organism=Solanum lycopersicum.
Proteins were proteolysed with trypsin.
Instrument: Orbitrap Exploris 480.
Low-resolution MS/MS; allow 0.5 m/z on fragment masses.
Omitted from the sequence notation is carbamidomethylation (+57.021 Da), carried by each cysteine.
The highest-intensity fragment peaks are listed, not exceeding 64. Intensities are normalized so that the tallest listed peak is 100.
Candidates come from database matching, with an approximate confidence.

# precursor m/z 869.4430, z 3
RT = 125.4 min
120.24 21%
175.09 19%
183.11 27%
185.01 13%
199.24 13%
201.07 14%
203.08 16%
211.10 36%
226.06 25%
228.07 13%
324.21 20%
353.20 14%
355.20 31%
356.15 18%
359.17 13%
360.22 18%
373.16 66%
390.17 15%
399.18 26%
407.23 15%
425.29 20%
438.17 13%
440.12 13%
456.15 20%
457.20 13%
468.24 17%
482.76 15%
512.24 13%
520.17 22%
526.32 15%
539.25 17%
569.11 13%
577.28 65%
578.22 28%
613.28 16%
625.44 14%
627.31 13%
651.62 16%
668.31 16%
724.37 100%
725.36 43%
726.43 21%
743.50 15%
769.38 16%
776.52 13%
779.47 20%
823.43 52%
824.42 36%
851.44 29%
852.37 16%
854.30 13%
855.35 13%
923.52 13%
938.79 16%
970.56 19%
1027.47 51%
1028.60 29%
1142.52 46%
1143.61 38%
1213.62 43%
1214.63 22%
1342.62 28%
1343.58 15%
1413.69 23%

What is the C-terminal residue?
Arginine (R).

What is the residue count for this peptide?
Residues: 24.

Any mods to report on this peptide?
No, nothing to report.

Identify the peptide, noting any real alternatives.
SDVPIITPQELAEADGFVFGFPTR - very high, 99%

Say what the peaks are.
y1 +R (175.09), y3 +PT (373.16), y4 +F (520.17), y5 +G (577.28), y6 +F (724.37), y8 +FV (970.56), y9 +G (1027.47), y10 +D (1142.52), y11 +A (1213.62), y12 +E (1342.62), y13 +A (1413.69), b2 +SD (203.08), b4 +VP (399.18), b5 +I (512.24), b6 +I (625.44), y3-H2O (355.20), b2-H2O (185.01), a9 (923.52), y7 or b8 (823.43), y5 iso1 (578.22), y6 iso1 (725.36), y9 iso1 (1028.60), y10 iso1 (1143.61), y11 iso1 (1214.63), y12 iso1 (1343.58)